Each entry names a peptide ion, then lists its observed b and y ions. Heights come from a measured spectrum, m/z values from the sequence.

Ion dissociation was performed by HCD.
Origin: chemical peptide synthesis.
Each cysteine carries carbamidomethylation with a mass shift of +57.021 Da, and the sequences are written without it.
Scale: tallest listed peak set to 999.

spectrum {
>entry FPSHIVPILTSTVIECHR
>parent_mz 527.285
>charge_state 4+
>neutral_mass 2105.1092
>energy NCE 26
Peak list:
175.119|50 (y1)
236.608|10 (y3^2)
245.128|30 (b2)
291.655|180 (b5^2)
312.178|30 (y2)
341.190|310 (b6^2)
357.671|120 (y5^2)
389.716|280 (b7^2)
407.205|70 (y6^2)
446.258|80 (b8^2)
457.729|100 (y7^2)
469.219|270 (b4)
472.209|150 (y3)
475.922|979 (y12^3)
501.245|280 (y8^2)
502.800|40 (b9^2)
508.945|20 (y13^3)
551.769|559 (y9^2)
553.324|10 (b10^2)
582.303|480 (b5)
592.326|40 (y15^3)
601.251|320 (y4)
608.311|739 (y10^2)
621.337|40 (y16^3)
653.688|140 (y17^3)
664.853|140 (y11^2)
681.372|569 (b6)
713.380|999 (y12^2)
714.335|519 (y5)
762.914|30 (y13^2)
778.425|30 (b7)
813.404|120 (y6)
891.509|210 (b8)
914.451|70 (y7)
1001.483|120 (y8)
1004.593|50 (b9)
1102.531|100 (y9)
1215.615|50 (y10)
}

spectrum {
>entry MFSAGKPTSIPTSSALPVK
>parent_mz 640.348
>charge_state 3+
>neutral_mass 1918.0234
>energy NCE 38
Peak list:
147.113|240 (y1)
246.181|80 (y2)
279.116|190 (b2)
343.234|999 (y3)
366.148|100 (b3)
450.263|150 (y9^2)
456.318|160 (y4)
494.207|40 (b5)
527.355|50 (y5)
614.387|100 (y6)
622.302|60 (b6)
701.419|290 (y7)
802.467|240 (y8)
899.520|519 (y9)
907.434|110 (b9)
1020.518|40 (b10)
1099.636|40 (y11)
1200.683|20 (y12)
1297.736|130 (y13)
}

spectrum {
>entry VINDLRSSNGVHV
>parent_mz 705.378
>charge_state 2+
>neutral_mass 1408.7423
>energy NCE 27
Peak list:
213.160|50 (b2)
255.145|929 (y2)
411.235|30 (y4)
442.230|80 (b4)
484.767|160 (y9^2)
525.278|30 (y5)
528.775|40 (b10^2)
599.302|160 (y11^2)
646.839|999 (b12^2)
655.844|390 (y12^2)
699.342|50 (y7)
711.415|40 (b6)
968.527|50 (y9)
999.522|60 (b9)
1056.543|110 (b10)
1155.612|959 (b11)
1197.597|90 (y11)
}

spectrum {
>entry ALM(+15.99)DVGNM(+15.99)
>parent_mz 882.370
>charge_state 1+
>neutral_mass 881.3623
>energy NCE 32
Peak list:
166.053|250 (y1)
185.128|120 (b2)
280.096|390 (y2)
332.164|210 (b3)
337.118|260 (y3)
436.186|220 (y4)
447.191|999 (b4)
546.259|260 (b5)
551.213|40 (y5)
603.281|100 (b6)
698.248|60 (y6)
717.324|40 (b7)
}

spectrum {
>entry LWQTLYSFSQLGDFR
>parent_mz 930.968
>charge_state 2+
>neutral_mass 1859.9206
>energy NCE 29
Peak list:
175.119|140 (y1)
300.171|250 (b2)
322.187|460 (y2)
428.229|220 (b3)
494.236|80 (y4)
529.277|70 (b4)
607.320|80 (y5)
642.361|70 (b5)
735.378|70 (y6)
822.410|350 (y7)
969.479|430 (y8)
1056.511|809 (y9)
1219.574|999 (y10)
1332.658|260 (y11)
1433.706|440 (y12)
1561.765|160 (y13)
}

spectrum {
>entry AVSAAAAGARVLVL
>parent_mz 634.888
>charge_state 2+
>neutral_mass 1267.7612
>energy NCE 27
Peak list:
132.102|120 (y1)
171.113|410 (b2)
231.170|519 (y2)
258.145|210 (b3)
329.182|210 (b4)
344.254|30 (y3)
400.219|330 (b5)
413.730|450 (b10^2)
443.323|10 (y4)
463.264|340 (b11^2)
471.256|280 (b6)
506.319|20 (y11^2)
519.806|200 (b12^2)
542.293|180 (b7)
569.341|70 (b13^2)
599.315|50 (b8)
599.424|120 (y5)
670.352|20 (b9)
670.461|160 (y6)
727.482|999 (y7)
798.520|879 (y8)
826.453|150 (b10)
869.557|889 (y9)
925.521|430 (b11)
940.594|529 (y10)
1011.631|170 (y11)
1038.605|749 (b12)
1098.663|380 (y12)
1137.674|100 (b13)
}

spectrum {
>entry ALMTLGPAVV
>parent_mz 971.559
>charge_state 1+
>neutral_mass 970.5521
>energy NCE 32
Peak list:
185.128|238 (b2)
217.155|297 (y2)
288.192|48 (y3)
316.169|190 (b3)
385.245|999 (y4)
417.217|535 (b4)
442.266|404 (y5)
530.301|107 (b5)
555.350|143 (y6)
587.322|155 (b6)
656.398|59 (y7)
684.375|48 (b7)
755.412|155 (b8)
854.480|83 (b9)
}

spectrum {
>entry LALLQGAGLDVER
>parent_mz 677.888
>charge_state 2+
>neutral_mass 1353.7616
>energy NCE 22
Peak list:
175.119|50 (y1)
185.128|200 (b2)
298.213|669 (b3)
304.162|60 (y2)
403.230|60 (y3)
411.297|350 (b4)
472.743|140 (y9^2)
518.257|150 (y4)
529.285|210 (y10^2)
539.355|360 (b5)
585.828|410 (y11^2)
596.377|70 (b6)
621.346|50 (y12^2)
631.341|80 (y5)
667.414|140 (b7)
688.362|430 (y6)
724.435|30 (b8)
759.400|180 (y7)
816.421|999 (y8)
837.519|50 (b9)
944.480|699 (y9)
952.546|20 (b10)
1051.615|20 (b11)
1057.564|230 (y10)
1170.648|60 (y11)
1180.657|20 (b12)
}

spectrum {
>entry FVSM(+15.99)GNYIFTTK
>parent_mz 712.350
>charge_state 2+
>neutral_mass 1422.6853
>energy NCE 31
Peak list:
147.113|350 (y1)
247.144|659 (b2)
248.160|290 (y2)
334.176|230 (b3)
349.208|440 (y3)
481.212|30 (b4)
496.277|709 (y4)
545.766|130 (y9^2)
589.282|320 (y10^2)
609.361|300 (y5)
638.816|50 (y11^2)
772.424|210 (y6)
815.339|40 (b7)
886.467|180 (y7)
928.423|30 (b8)
943.488|999 (y8)
1090.524|160 (y9)
1177.556|999 (y10)
1276.624|50 (y11)
}

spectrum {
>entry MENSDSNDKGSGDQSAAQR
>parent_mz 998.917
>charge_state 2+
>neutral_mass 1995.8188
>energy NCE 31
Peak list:
175.119|210 (y1)
261.090|184 (b2)
303.178|79 (y2)
374.215|184 (y3)
375.133|105 (b3)
445.252|105 (y4)
462.165|53 (b4)
532.284|158 (y5)
552.773|79 (y11^2)
577.192|105 (b5)
610.287|26 (y12^2)
660.342|500 (y6)
664.224|26 (b6)
710.824|263 (y14^2)
768.338|105 (y15^2)
775.369|79 (y7)
811.854|184 (y16^2)
832.391|210 (y8)
868.875|315 (y17^2)
893.294|105 (b8)
919.423|237 (y9)
933.396|105 (y18^2)
976.444|999 (y10)
1021.389|79 (b9)
1078.411|53 (b10)
1104.539|368 (y11)
1165.443|53 (b11)
1219.566|158 (y12)
1333.609|131 (y13)
1337.491|158 (b13)
1420.641|158 (y14)
1535.668|79 (y15)
1622.700|26 (y16)
}

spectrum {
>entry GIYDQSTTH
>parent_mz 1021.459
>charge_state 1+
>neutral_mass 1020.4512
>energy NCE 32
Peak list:
156.077|999 (y1)
171.113|170 (b2)
257.124|659 (y2)
334.176|160 (b3)
358.172|559 (y3)
445.204|639 (y4)
449.203|190 (b4)
573.263|290 (y5)
577.262|130 (b5)
664.294|200 (b6)
688.290|290 (y6)
851.353|360 (y7)
}